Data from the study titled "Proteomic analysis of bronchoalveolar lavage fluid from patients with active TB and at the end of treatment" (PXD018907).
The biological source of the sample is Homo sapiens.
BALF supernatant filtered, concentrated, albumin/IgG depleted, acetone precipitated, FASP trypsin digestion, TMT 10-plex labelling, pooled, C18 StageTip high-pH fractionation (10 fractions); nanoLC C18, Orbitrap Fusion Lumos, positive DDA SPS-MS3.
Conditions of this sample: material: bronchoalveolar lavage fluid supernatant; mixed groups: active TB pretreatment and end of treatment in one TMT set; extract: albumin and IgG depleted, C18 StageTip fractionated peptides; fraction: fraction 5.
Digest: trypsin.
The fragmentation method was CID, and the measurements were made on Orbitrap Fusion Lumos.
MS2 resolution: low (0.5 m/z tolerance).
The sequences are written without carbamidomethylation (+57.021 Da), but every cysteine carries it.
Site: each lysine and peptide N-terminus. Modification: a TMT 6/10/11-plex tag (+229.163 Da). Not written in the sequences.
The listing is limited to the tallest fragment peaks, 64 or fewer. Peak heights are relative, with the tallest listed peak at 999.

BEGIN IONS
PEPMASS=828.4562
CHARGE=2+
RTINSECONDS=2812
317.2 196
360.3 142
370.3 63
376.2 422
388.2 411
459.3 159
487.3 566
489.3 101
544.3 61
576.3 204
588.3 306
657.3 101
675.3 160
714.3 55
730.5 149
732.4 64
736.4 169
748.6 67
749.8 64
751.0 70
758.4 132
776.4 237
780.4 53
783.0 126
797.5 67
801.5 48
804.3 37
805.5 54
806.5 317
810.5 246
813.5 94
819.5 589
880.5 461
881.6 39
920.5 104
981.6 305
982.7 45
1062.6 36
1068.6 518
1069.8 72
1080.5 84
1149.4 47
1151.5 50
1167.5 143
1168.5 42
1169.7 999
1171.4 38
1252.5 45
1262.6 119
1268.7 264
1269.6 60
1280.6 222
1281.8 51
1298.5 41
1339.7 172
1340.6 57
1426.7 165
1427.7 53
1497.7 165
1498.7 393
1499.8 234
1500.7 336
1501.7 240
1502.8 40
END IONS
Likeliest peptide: SAVTSTGSCSIK - 0.99
Modified residues: only the fixed ones
Monoisotopic mass: 1654.8966 Da
Precursor error: +0.8 ppm
Explained intensity: 71%
Source protein: Multiple epidermal growth factor-like domains protein 9 (MEGF9, Q9H1U4)
Protein positions: 352-363
Protein's organism: Homo sapiens
Observed mass: 1654.898 Da
Cleavage: one end was not made by the enzyme
Explained peaks: 317.2 -> b_1 | 360.3 -> a_2 | 370.3 -> b_2-H2O | 376.2 -> y_1 | 388.2 -> b_2 | 459.3 -> a_3 | 487.3 -> b_3 | 489.3 -> y_2 | 576.3 -> y_3 | 588.3 -> b_4 | 657.3 -> b_5-H2O | 675.3 -> b_5 | 736.4 -> y_4 | 758.4 -> b_6-H2O | 776.4 -> b_6 | 819.5 -> precursor-H2O++ | 880.5 -> y_6 | 881.6 -> y_6 isotope | 920.5 -> b_8 | 981.6 -> y_7 | 982.7 -> y_7 isotope | 1062.6 -> b_9-H2O | 1068.6 -> y_8 | 1069.8 -> y_8 isotope | 1080.5 -> b_9 | 1149.4 -> b_10-H2O | 1151.5 -> y_9-H2O | 1167.5 -> b_10 | 1168.5 -> b_10 isotope | 1169.7 -> y_9 | 1252.5 -> a_11 | 1262.6 -> b_11-H2O | 1268.7 -> y_10 | 1269.6 -> y_10 isotope | 1280.6 -> b_11 | 1281.8 -> b_11 isotope | 1339.7 -> y_11 | 1340.6 -> y_11 isotope